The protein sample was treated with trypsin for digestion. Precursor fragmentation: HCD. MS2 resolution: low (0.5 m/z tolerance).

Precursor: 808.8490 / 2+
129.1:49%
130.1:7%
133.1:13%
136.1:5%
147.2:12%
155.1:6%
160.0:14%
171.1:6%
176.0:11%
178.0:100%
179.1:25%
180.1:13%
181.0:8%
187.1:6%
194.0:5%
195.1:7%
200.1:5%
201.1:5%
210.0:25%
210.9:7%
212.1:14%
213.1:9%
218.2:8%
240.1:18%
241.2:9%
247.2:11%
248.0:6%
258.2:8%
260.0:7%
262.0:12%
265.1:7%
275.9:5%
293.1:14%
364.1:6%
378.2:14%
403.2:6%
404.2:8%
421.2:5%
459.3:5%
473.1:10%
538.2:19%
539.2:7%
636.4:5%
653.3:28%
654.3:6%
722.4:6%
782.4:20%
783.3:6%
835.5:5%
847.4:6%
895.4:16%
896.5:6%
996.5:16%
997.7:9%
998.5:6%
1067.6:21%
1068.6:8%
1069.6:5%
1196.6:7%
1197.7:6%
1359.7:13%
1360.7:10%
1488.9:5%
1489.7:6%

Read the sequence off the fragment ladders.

The neutral mass calculated from the precursor m/z 808.8490 and charge 2+ is 1615.683 Da.

Beginning at water plus a proton (19.018), read the y ions from the C-terminus:
y1 147.2: +128.2 = K/Q
y2 218.2: +71.0 = A
y3 378.2: +160.0 = C(+57.02)
y4 538.2: +160.0 = C(+57.02)
y5 653.3: +115.1 = D
y6 782.4: +129.1 = E
y7 895.4: +113.0 = L/I
y8 996.5: +101.1 = T
y9 1067.6: +71.1 = A
y10 1196.6: +129.0 = E
y11 1359.7: +163.1 = Y
The gap from the last y ion to the whole peptide (MH+) is 257.0, which corresponds to a gap that may be A + W, or C(+57.02) + P, or E + K/Q, or R + T (this step gives no order)

Stepping through the b ions from the N-terminus, beginning from a proton (1.007):
b2 258.2: +257.2 = a gap that may be A + W, or C(+57.02) + P, or E + K/Q, or R + T (this step gives no order)
b3 421.2: +163.0 = Y
b? 722.4: +301.2 = a gap that may be D + W (this step gives no order)
b? 835.5: +113.1 = L/I

That gives <gap 257.2>YEATLEDC(cam)C(cam)A(K/Q); these steps do not settle the rest. L = Leu or Ile.

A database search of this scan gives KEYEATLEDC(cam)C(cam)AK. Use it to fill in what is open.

257.2 Da is KE, whose residues add up to 257.138.
The whole peptide comes to 1615.686 Da, against 1615.683 measured.

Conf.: high
Assignments:
129.1,y1-H2O
136.1,Imm-Y
147.2,y1
200.1,y2-H2O
201.1,y2-NH3
218.2,y2
240.1,b2-H2O
258.2,b2
378.2,y3
403.2,b3-H2O
404.2,b3-NH3
421.2,b3
538.2,y4
539.2,y4 isotope
636.4,y5-NH3
653.3,y5
654.3,y5 isotope
722.4,b6
782.4,y6
783.3,y6 isotope
835.5,b7
895.4,y7
896.5,y7 isotope
996.5,y8
997.7,y8 isotope
1067.6,y9
1068.6,y9 isotope
1196.6,y10
1197.7,y10 isotope
1359.7,y11
1360.7,y11 isotope